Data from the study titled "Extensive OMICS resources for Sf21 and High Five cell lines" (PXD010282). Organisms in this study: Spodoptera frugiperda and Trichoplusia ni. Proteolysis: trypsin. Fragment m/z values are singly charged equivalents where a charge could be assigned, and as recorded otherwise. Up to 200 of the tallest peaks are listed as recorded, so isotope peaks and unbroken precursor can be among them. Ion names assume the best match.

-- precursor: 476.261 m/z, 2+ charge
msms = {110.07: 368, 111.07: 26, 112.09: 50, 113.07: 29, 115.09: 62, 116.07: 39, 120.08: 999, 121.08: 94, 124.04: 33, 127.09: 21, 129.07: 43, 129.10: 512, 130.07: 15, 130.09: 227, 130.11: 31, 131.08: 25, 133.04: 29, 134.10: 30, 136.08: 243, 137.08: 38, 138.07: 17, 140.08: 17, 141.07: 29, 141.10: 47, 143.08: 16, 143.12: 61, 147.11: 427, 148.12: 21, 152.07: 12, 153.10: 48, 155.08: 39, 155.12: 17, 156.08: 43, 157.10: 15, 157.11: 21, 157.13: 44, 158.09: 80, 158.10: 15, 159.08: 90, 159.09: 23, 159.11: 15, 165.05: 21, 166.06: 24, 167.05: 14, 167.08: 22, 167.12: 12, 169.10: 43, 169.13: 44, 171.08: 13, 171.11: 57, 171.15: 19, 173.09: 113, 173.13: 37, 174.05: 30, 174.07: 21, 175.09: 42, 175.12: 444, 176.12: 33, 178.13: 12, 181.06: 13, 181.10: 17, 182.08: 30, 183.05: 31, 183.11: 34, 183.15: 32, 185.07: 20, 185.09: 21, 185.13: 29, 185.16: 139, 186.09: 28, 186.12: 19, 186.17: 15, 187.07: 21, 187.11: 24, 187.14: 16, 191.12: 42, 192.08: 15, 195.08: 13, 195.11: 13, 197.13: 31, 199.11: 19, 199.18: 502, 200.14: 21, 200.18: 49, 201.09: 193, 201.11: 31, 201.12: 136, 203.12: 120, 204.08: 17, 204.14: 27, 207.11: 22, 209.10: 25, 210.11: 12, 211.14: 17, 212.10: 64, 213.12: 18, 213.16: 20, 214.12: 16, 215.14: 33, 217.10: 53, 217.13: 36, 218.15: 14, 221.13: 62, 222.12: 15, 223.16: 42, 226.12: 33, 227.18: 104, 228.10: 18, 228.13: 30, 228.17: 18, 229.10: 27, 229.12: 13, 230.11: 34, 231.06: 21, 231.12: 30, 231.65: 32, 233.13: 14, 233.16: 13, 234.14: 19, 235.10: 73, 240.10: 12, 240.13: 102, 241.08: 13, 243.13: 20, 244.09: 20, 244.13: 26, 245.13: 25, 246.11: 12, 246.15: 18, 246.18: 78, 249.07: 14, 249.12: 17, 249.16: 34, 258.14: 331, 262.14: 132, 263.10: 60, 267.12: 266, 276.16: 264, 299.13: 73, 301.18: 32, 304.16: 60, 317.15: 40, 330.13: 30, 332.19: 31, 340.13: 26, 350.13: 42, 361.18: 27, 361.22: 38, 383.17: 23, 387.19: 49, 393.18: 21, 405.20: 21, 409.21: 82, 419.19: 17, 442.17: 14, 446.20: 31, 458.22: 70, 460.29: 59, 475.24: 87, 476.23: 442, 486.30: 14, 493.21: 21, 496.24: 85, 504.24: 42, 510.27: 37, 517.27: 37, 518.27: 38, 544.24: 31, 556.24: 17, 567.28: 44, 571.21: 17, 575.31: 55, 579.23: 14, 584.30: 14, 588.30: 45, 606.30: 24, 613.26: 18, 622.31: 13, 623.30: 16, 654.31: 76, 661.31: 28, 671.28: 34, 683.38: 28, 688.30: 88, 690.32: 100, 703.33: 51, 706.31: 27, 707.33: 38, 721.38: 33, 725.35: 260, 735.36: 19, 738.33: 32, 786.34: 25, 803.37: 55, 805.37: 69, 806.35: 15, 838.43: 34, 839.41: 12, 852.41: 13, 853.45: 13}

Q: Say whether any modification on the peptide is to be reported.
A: None.

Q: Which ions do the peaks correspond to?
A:
  120.08 immonium F
  121.08 immonium F 13C
  129.10 y1-H2O
  130.09 y1-NH3
  130.11 y1-H2O 13C
  147.11 y1
  148.12 y1 13C
  199.18 a2
  200.18 a2 13C
  212.10 internal-ASA-H2O
  227.18 b2
  228.10 internal-SAS-H2O
  230.11 internal-ASA
  244.13 y2-H2O
  246.11 internal-SAS
  262.14 y2
  317.15 internal-ASAS
  350.13 internal-SFD
  409.21 y3
  496.24 y4
  567.28 y5
  654.31 y6
  707.33 y7-H2O
  725.35 y7
  838.43 y8

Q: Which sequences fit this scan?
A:
#1 IIASASFDK (confidence 0.99)

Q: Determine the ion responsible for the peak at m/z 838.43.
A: You are looking at y8 at m/z 838.43, which corresponds to the last 8 residues (IASASFDK), charge 1+.

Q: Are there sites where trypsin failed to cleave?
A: None were missed.

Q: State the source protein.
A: Notchless protein homolog 1 (LOC118269117, A0A9R0EKC6, Spodoptera frugiperda), residues 374 to 382 (not unique: other genes encoding it, 1).